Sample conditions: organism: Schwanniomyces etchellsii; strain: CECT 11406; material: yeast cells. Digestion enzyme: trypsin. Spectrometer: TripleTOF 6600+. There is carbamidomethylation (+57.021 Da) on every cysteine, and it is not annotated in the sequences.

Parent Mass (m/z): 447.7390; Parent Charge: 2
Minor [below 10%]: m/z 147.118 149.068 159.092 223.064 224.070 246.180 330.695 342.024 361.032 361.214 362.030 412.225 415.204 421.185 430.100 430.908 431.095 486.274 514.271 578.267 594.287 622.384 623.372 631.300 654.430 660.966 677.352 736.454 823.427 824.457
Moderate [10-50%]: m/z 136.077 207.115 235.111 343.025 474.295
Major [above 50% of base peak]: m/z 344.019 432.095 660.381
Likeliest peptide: AYWLDVK (98%)
Mods: none
Molecular formula: C44H63N9O11
Explained intensity: 54%
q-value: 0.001
Measured neutral mass: 893.463 Da
Order not fixed by the main ion series: V6-K7
Ions assigned:
immonium Y 136.077
immonium W 159.092
a2 207.115
b2 235.111
y2 246.180
y5++ 330.695
y3 361.214
y6++ 412.225
WLD internal 415.204
b3 421.185
y4 474.295
WLDV internal 514.271
YWLD internal 578.267
b5-H2O 631.300
y5 660.381
y6 823.427